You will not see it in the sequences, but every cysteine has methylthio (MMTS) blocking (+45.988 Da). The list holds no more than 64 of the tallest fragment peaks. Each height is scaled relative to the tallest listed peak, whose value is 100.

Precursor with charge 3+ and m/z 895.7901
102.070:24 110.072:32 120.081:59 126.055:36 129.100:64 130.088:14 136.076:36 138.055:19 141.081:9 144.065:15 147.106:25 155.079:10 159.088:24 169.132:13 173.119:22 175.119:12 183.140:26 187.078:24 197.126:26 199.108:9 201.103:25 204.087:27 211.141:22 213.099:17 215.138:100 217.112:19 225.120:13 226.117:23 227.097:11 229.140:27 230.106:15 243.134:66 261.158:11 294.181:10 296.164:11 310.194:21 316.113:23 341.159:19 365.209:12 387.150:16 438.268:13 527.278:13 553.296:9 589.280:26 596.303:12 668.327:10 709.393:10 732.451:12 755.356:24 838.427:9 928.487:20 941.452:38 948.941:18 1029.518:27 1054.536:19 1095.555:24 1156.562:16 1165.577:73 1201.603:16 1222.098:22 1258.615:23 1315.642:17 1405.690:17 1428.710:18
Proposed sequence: ELISNASDALDKLNFLSVSDDKYK
How sure: confident, 99%
Elemental formula: C118H189N29O42; Calculated monoisotopic mass: 2684.3545 Da; Precursor error: -2.2 ppm; Bond coverage: 12 of 23; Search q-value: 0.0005; Source protein: Chaperone protein HtpG (htpG, A8FKU4); Organism: Campylobacter jejuni; Precursor neutral mass: 2684.348 Da; Residues whose order the peaks leave open: E1-L2, S4-A6, S7-D8, A9-L13, S17-V18, K22-K24
Assigned peaks: 120.08: imm. F, 129.10: y1-H2O+, 130.09: y1-NH3+, 136.08: imm. Y, 215.14: a2+, 225.12: b2-H2O+, 243.13: b2+, 261.16: int FL, 438.27: y3+, 553.30: y4+, 668.33: y5+, 755.36: y6+, 928.49: y16++, 941.45: y8+, 1029.52: y18++, 1054.54: y9+, 1156.56: y21-H2O++, 1165.58: y21++, 1201.60: y10+, 1315.64: y11+

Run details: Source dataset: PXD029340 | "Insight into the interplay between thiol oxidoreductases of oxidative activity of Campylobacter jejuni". The sample comes from Campylobacter jejuni subsp. jejuni 81116. Conditions of this sample: strain: 81116; genome: CP000814; material: cells; extract: periplasmic proteins (osmotic shock, TCA precipitation); medium: BHI with 5% fetal bovine serum; time: 16-18 h; setting: microaerobic, 37 °C. The protease used was trypsin. Mass spectrometer used: Q Exactive.